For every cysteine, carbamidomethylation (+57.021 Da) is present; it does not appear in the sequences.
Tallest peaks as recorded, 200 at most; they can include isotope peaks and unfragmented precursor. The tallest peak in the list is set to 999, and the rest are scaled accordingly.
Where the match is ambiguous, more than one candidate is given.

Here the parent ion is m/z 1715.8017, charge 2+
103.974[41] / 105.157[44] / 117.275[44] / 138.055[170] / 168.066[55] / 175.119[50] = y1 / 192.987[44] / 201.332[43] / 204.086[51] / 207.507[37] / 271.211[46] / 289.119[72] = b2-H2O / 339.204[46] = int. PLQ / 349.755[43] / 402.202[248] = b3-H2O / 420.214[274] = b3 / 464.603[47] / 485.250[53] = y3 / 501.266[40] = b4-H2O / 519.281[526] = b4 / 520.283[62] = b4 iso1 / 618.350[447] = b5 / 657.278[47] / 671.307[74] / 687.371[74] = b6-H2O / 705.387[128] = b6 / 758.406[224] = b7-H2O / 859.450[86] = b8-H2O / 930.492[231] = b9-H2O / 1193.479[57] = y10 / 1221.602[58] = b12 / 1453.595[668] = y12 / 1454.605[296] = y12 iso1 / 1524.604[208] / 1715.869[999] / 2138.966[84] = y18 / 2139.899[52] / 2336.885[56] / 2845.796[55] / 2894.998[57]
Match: (ac)-YTIVVSATASDAAPLQYLAPYSGCSMGEYFR [0.40]
Neutral mass: 3429.589 Da

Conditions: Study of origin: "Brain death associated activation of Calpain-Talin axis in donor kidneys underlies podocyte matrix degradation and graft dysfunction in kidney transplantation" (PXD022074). Taxon: Homo sapiens. The study asks whether proteolytic degradation of podocyte cytoskeletal proteins in kidneys donated after brain death relates to post-transplant graft dysfunction. Pooled donor kidney biopsies from suboptimal and good outcome groups were separated by SDS-PAGE, and gel lanes were cut into slices for protein topography and migration analysis (PROTOMAP). Each pool was run in two aliquot lanes. The sample: run type: fraction series; material: kidney cortex biopsy, pooled; fraction: gel slice 13. Digestion of the proteins employed trypsin. Data were collected on Q Exactive HF.